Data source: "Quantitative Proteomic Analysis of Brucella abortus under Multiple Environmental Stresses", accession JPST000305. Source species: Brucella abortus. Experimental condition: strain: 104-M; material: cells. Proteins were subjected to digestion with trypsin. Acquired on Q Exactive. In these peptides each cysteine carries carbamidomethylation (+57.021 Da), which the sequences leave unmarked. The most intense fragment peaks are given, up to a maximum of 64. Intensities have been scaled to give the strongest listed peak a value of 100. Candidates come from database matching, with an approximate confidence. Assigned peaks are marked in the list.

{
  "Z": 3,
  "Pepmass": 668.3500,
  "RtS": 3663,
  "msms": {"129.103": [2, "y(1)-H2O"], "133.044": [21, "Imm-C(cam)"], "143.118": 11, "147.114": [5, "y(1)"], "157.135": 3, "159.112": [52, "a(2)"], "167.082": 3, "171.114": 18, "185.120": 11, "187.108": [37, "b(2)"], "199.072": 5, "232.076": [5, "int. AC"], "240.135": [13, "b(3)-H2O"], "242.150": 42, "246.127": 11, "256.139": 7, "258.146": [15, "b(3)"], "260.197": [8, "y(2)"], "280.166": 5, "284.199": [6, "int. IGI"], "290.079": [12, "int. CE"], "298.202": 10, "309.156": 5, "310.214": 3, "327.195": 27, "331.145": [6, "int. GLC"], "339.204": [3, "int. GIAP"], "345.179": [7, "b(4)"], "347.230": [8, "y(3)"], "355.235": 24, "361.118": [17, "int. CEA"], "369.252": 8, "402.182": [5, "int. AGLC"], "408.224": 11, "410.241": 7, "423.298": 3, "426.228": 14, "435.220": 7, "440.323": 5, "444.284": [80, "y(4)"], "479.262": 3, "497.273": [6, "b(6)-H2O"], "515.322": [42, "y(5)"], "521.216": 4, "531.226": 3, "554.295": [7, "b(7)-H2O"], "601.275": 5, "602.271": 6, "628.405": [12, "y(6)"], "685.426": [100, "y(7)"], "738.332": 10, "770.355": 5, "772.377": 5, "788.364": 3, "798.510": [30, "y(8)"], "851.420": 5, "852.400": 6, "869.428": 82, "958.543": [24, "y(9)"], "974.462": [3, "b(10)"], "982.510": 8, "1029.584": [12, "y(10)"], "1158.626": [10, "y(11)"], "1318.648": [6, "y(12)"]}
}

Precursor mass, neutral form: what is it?
2002.028 Da. Working: subtract the proton mass 1.00728 from the m/z, then multiply by 3.

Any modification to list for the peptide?
Modifications to report: none.

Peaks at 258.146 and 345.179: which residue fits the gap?
The observed gap, 87.033, agrees with the residue mass of serine (S), 87.032.

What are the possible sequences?
1) SVASVAGLCEACIGIAPSLK [0.99]
Probably mixed in: AVALLPGGFNQHL (2+), giving b(2) 171.11, b(3) 242.15, b(4) 355.24, y(7) 772.38, y(8) 869.43, y(9) 982.51